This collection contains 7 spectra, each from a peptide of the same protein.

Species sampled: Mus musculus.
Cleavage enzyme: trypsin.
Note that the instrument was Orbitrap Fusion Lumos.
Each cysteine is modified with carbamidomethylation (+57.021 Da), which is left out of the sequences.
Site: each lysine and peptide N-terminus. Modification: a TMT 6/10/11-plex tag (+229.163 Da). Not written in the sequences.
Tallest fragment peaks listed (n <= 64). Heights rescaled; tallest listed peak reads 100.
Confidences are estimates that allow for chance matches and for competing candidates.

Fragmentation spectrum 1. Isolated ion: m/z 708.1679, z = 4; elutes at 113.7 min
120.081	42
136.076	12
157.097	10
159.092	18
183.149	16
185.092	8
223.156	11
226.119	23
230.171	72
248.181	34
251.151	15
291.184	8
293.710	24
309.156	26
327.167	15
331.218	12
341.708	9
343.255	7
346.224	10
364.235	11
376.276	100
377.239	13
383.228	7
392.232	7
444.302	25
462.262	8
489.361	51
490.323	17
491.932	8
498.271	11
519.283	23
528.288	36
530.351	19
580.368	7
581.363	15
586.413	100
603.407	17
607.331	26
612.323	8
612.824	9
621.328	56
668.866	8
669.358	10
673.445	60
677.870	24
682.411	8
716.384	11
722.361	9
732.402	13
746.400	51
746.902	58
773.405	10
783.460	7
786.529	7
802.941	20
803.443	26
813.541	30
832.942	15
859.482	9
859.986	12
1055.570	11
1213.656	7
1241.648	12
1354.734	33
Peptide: TLHTTASNWLHLIPQTLSPLK
Match confidence: 0.99
Peak assignments: internal-SP-CO = 157.10, imm(W) = 159.09, internal-SP = 185.09, internal-LH-CO = 223.16, internal-PQ = 226.12, whole tag = 230.17, internal-LH = 251.15, b3^2+ = 291.18, y3^2+ = 293.71, internal-PQT-H2O = 309.16, internal-PQT = 327.17, b1 = 331.22, b4^2+ = 341.71, internal-LHL = 364.24, y1 = 376.28, b5-H2O^2+ = 383.23, b5^2+ = 392.23, b2 = 444.30, b7-H2O^2+ = 462.26, y2 = 489.36, b8-H2O^2+ = 519.28, b8^2+ = 528.29, b3 = 581.36, y3 = 586.41, b9-H2O^2+ = 612.32, b9-H2O^2+ M+1 = 612.82, b9^2+ = 621.33, b10-H2O^2+ = 668.87, b10-NH3^2+ = 669.36, y4 = 673.45, b10^2+ = 677.87, b4 = 682.41, b11^2+ = 746.40, b11^2+ M+1 = 746.90, b5 = 783.46, y5 = 786.53, b12^2+ = 802.94, b12^2+ M+1 = 803.44, b13^2+ = 859.48, b13^2+ M+1 = 859.99, b8 = 1055.57, a9 = 1213.66, b9 = 1241.65, b10 = 1354.73

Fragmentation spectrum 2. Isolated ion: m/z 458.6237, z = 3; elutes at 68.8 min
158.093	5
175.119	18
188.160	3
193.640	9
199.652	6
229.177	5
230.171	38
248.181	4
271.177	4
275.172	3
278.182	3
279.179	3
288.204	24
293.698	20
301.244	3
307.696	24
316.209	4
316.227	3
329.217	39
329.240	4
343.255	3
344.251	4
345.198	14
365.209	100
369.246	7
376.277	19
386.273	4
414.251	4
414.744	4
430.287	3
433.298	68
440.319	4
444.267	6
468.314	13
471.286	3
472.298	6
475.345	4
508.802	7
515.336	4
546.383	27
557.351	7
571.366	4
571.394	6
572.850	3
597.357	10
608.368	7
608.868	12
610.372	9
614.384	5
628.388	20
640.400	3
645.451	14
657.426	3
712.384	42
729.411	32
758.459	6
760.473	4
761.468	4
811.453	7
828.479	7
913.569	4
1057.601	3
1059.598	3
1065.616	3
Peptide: RVEDVLGK
Match confidence: 0.99
Peak assignments: b1^2+ = 193.64, whole tag = 230.17, b3^2+ = 307.70, b4^2+ = 365.21, y1 = 376.28, b1 = 386.27, b5^2+ = 414.74, y2 = 433.30, b2-NH3 = 468.31, b6^2+ = 471.29, y3 = 546.38, b3-NH3 = 597.36, b3 = 614.38, y4 = 645.45, b4-NH3 = 712.38, b4 = 729.41, y5 = 760.47, b5-NH3 = 811.45, b5 = 828.48

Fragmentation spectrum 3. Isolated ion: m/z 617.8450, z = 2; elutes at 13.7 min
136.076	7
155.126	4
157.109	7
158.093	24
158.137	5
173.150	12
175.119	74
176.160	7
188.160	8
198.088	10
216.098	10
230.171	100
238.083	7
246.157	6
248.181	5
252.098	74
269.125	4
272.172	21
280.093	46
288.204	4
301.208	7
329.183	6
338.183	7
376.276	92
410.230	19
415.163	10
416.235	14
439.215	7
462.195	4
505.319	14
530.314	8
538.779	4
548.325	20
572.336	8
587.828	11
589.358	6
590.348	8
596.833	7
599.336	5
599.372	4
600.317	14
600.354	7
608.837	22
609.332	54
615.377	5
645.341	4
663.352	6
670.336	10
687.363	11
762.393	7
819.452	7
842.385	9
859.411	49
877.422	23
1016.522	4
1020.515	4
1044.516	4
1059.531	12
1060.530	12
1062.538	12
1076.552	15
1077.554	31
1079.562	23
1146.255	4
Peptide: ADRDGDK
Match confidence: 0.99
Peak assignments: whole tag = 230.17, b1 = 301.21, y1 = 376.28, y5^2+ = 410.23, b2 = 416.24, y3-H2O = 530.31, y3 = 548.33, b3 = 572.34, precursor-H2O^2+ = 608.84, precursor-NH3^2+ = 609.33, y4-H2O = 645.34, y4 = 663.35, b4-NH3 = 670.34, b4 = 687.36, y5 = 819.45, b6-NH3 = 842.39, b6 = 859.41

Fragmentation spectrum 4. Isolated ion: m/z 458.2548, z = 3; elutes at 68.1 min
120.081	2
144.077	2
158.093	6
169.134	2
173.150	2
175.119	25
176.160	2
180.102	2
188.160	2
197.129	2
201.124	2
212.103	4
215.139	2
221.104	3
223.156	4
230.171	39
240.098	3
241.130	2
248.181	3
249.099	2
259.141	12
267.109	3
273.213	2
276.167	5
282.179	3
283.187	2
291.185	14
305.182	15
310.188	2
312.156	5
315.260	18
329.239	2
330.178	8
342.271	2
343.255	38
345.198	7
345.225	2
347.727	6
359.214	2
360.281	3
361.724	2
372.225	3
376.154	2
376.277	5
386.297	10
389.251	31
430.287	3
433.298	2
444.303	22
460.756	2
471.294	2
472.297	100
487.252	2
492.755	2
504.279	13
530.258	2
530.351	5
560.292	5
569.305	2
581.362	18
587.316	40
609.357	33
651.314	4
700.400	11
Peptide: LEHIM(ox)DLTR
Match confidence: 0.99
Peak assignments: y1-NH3 = 158.09, y1 = 175.12, internal-LT-H2O = 197.13, internal-LT = 215.14, whole tag = 230.17, internal-EH-H2O = 249.10, y2-NH3 = 259.14, internal-EH = 267.11, y2 = 276.17, b3^2+ = 305.18, a1 = 315.26, b1 = 343.26, b4^2+ = 361.72, y3-NH3 = 372.23, internal-IM(ox)D = 376.15, y3 = 389.25, a2 = 444.30, b2 = 472.30, y4-NH3 = 487.25, b6^2+ = 492.76, y4 = 504.28, a3 = 581.36, y5-CH4SO = 587.32, b3 = 609.36, y5 = 651.31, y6-CH4SO = 700.40

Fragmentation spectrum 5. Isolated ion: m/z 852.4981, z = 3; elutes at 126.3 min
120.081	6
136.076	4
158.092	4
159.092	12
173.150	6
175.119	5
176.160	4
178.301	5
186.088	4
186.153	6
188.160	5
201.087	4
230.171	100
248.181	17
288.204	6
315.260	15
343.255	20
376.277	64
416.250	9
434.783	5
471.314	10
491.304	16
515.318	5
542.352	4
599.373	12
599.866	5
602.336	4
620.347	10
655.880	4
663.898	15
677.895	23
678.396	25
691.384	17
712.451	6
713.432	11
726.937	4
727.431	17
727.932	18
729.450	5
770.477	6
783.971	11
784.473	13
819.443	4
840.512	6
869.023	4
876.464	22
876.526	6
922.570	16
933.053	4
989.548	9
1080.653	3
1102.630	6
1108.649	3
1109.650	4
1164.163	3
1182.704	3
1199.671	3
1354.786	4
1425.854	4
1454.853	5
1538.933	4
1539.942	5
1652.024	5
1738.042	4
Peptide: LQAGLRAWTQVLLGQAEDK
Match confidence: 0.99
Peak assignments: internal-GQ-CO = 158.09, imm(W) = 159.09, internal-GQ = 186.09, internal-AE = 201.09, whole tag = 230.17, a1 = 315.26, b1 = 343.26, y1 = 376.28, b6^2+ = 434.78, b2 = 471.31, y2 = 491.30, b3 = 542.35, b4 = 599.37, y3-H2O = 602.34, y3 = 620.35, b10^2+ = 677.90, b10^2+ M+1 = 678.40, y4 = 691.38, b5 = 712.45, b11^2+ = 727.43, b11^2+ M+1 = 727.93, b12^2+ = 783.97, b12^2+ M+1 = 784.47, y5 = 819.44, b13^2+ = 840.51, b14^2+ = 869.02, y6 = 876.46, b7-NH3 = 922.57, b15^2+ = 933.05, y7 = 989.55, y8 = 1102.63, b8-NH3 = 1108.65, b10 = 1354.79

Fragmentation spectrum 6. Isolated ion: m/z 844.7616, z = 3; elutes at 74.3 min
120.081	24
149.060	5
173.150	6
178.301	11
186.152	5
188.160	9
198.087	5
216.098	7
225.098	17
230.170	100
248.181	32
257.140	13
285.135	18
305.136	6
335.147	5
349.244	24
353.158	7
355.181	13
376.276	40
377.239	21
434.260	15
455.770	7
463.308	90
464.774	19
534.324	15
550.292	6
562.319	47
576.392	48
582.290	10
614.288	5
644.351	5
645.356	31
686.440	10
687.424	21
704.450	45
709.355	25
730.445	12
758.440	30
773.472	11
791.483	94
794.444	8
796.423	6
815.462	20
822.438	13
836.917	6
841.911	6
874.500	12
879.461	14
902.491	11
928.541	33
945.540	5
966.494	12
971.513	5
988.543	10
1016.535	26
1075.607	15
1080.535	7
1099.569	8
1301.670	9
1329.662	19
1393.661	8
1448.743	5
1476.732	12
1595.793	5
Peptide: FGQM(ox)LGSNM(ox)TEFHSQISK
Match confidence: 0.99
Peak assignments: imm(F) = 120.08, internal-SQ-H2O = 198.09, internal-SQ = 216.10, internal-HS = 225.10, whole tag = 230.17, internal-FH-CO = 257.14, internal-FH = 285.14, internal-HSQ-H2O = 335.15, a1 = 349.24, internal-HSQ = 353.16, y1 = 376.28, b1 = 377.24, b2 = 434.26, y6-H2O^2+ = 455.77, y2 = 463.31, y6^2+ = 464.77, a3 = 534.32, b3 = 562.32, y3 = 576.39, y9-H2O^2+ = 644.35, b4-CH4SO = 645.36, y4-H2O = 686.44, y4-NH3 = 687.42, y4 = 704.45, b4 = 709.36, b5-CH4SO = 758.44, y5-H2O = 773.47, y5 = 791.48, a5 = 794.44, b6-CH4SO = 815.46, b5 = 822.44, b6 = 879.46, b7-CH4SO = 902.49, y6 = 928.54, b7 = 966.49, b8-CH4SO = 1016.54, y7 = 1075.61, b8 = 1080.54, b11-CH4SO = 1393.66

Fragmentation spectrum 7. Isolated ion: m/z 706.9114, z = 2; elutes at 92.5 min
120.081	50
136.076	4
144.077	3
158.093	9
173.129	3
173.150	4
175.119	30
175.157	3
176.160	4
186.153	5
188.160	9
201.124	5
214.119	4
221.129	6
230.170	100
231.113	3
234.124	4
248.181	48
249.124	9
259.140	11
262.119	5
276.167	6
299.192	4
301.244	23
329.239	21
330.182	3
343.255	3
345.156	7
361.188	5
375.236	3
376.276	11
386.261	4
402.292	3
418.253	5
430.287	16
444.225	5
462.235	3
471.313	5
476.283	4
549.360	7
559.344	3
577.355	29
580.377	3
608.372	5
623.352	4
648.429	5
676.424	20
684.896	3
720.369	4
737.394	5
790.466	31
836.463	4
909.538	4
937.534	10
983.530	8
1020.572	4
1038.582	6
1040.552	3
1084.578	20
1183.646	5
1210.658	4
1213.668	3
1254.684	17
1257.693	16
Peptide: VTFVNFTVTR
Match confidence: 0.99
Peak assignments: imm(F) = 120.08, y1-NH3 = 158.09, internal-TV-CO = 173.13, y1 = 175.12, internal-TV = 201.12, internal-VN = 214.12, internal-TF-CO = 221.13, whole tag = 230.17, internal-TF-H2O = 231.11, internal-NF-CO = 234.12, internal-TF = 249.12, y2-NH3 = 259.14, internal-NF = 262.12, y2 = 276.17, a1 = 301.24, b1 = 329.24, internal-FVN = 361.19, y3 = 375.24, a2 = 402.29, b2 = 430.29, internal-TFVN = 462.24, y4 = 476.28, a3 = 549.36, b3-H2O = 559.34, b3 = 577.36, y5 = 623.35, a4 = 648.43, b4 = 676.42, y6-NH3 = 720.37, y6 = 737.39, b5 = 790.47, y7 = 836.46, a6 = 909.54, b6 = 937.53, y8 = 983.53, b7-H2O = 1020.57, b7 = 1038.58, y9 = 1084.58

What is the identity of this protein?
Cytoplasmic dynein 1 heavy chain 1 (Dync1h1, Q9JHU4).